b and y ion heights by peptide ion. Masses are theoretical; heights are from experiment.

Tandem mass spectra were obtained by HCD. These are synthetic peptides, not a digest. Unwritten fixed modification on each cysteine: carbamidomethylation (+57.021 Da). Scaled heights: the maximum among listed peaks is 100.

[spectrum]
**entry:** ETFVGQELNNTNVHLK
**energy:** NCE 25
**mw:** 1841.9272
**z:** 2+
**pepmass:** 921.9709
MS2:
147.113 11 <y1>
231.098 12 <b2>
260.197 13 <y2>
378.166 53 <b3>
397.256 46 <y3>
477.234 15 <b4>
496.324 17 <y4>
610.367 23 <y5>
662.314 11 <b6>
683.857 23 <y12++>
711.415 16 <y6>
733.392 26 <y13++>
791.357 23 <b7>
806.926 57 <y14++>
825.458 23 <y7>
857.450 10 <y15++>
939.501 66 <y8>
1018.484 9 <b9>
1052.585 60 <y9>
1181.627 53 <y10>
1309.686 27 <y11>
1366.707 100 <y12>
1446.686 9 <b13>
1465.776 9 <y13>
1583.745 9 <b14>

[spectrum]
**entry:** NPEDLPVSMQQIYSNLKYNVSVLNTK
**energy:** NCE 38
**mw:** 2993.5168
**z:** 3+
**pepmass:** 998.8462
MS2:
147.113 15 <y1>
212.103 40 <b2>
248.160 31 <y2>
341.146 27 <b3>
362.203 48 <y3>
456.173 100 <b4>
475.287 48 <y4>
519.285 2 <y9++>
569.257 21 <b5>
574.356 10 <y5>
661.388 31 <y6>
666.309 3 <b6>
760.456 10 <y7>
821.944 3 <y14++>
852.410 3 <b8>
874.499 18 <y8>
942.515 2 <y16++>
1037.563 22 <y9>
1165.658 13 <y10>
1213.641 3 <y21++>
1278.742 6 <y11>
1392.785 5 <y12>
1479.817 10 <y13>
1642.880 11 <y14>

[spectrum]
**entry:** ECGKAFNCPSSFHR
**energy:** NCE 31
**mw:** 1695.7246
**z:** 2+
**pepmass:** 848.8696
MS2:
175.119 43 <y1>
290.081 17 <b2>
312.178 17 <y2>
347.102 7 <b3>
459.246 9 <y3>
475.197 9 <b4>
546.234 24 <b5>
611.775 3 <y10++>
633.310 8 <y5>
675.822 19 <y11++>
693.302 7 <b6>
704.333 35 <y12++>
730.363 87 <y6>
761.814 4 <b13++>
784.348 23 <y13++>
807.345 7 <b7>
890.394 54 <y7>
967.376 7 <b8>
1004.437 68 <y8>
1151.505 93 <y9>
1222.542 100 <y10>
1350.637 5 <y11>
1407.659 15 <y12>
1522.620 7 <b13>

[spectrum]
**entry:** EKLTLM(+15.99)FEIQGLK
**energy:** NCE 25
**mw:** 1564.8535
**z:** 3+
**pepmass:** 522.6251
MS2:
147.113 19 <y1>
260.197 9 <y2>
317.218 8 <y3>
366.702 9 <b6++>
417.740 26 <y7++>
445.277 25 <y4>
491.257 31 <y8++>
558.361 64 <y5>
585.361 9 <b5>
687.404 42 <y6>
732.396 9 <b6>
834.472 100 <y7>

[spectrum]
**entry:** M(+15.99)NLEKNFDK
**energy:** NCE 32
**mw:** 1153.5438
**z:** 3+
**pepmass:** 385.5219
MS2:
147.113 100 <y1>
205.108 4 <y3++>
262.086 17 <b2>
262.140 73 <y2>
326.177 6 <y5++>
373.679 8 <b6++>
375.170 9 <b3>
390.698 7 <y6++>
409.208 55 <y3>
447.240 6 <y7++>
523.251 46 <y4>
651.346 17 <y5>
780.389 17 <y6>

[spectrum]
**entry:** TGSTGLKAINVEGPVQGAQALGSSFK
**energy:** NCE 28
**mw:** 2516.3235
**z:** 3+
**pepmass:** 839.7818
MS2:
147.113 6 <y1>
159.076 4 <b2>
246.108 2 <b3>
294.181 5 <y2>
355.198 5 <y7++>
381.213 8 <y3>
468.245 8 <y4>
472.264 9 <b10++>
517.262 5 <b6>
521.798 6 <b11++>
525.267 31 <y5>
547.285 13 <y11++>
586.320 5 <b12++>
596.820 2 <y12++>
614.830 12 <b13++>
638.351 23 <y6>
645.346 51 <y13++>
645.357 51 <b7>
663.357 9 <b14++>
673.857 31 <y14++>
709.388 22 <y7>
712.891 6 <b15++>
716.394 9 <b8>
738.378 5 <y15++>
776.920 5 <b16++>
787.912 3 <y16++>
805.431 11 <b17++>
829.478 19 <b9>
837.446 19 <y8>
908.484 20 <y9>
940.497 8 <b20++>
943.521 24 <b10>
965.505 100 <y10>
1025.550 3 <b22++>
1042.589 19 <b11>
1093.564 50 <y11>
1136.618 3 <y23++>
1171.632 38 <b12>
1192.632 9 <y12>
1228.653 35 <b13>
1289.685 15 <y13>
1346.706 22 <y14>
1424.774 10 <b15>
1475.749 6 <y15>

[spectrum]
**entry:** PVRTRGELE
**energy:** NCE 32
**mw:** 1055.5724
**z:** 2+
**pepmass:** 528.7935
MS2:
148.060 57 <y1>
197.128 13 <b2>
261.145 17 <y2>
305.693 24 <b5++>
398.725 100 <b7++>
455.267 36 <b8++>
480.267 19 <y8++>
603.310 11 <y5>
704.357 27 <y6>

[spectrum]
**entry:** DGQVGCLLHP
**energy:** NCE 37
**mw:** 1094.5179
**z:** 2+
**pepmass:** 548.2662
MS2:
116.071 20 <y1>
173.056 56 <b2>
253.130 61 <y2>
301.114 100 <b3>
366.214 10 <y3>
400.183 6 <b4>
479.298 11 <y4>
639.328 6 <y5>
696.350 47 <y6>
795.418 17 <y7>
980.498 5 <y9>

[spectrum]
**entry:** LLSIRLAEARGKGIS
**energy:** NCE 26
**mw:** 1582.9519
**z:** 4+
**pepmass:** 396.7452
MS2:
106.050 5 <y1>
219.134 1 <y2>
227.175 4 <b2>
314.207 1 <b3>
344.709 18 <y7++>
375.236 1 <b10+++>
386.563 1 <y11+++>
424.258 4 <y12+++>
436.942 1 <b12+++>
444.749 1 <y9++>
453.269 100 <y13+++>
455.949 4 <b13+++>
461.272 1 <y5>
490.963 91 <y14+++>
501.291 1 <y10++>
579.341 1 <y11++>
635.883 1 <y12++>
679.399 2 <y13++>
683.420 3 <b13++>
688.410 1 <y7>

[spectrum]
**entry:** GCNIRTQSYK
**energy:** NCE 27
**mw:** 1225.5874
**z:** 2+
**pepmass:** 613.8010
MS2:
147.113 66 <y1>
218.059 26 <b2>
310.176 41 <y2>
332.102 12 <b3>
397.208 30 <y3>
505.275 10 <y8++>
585.290 22 <y9++>
601.287 15 <b5>
626.314 14 <y5>
782.416 20 <y6>
830.394 42 <b7>
917.426 59 <b8>
1009.543 20 <y8>
1080.489 100 <b9>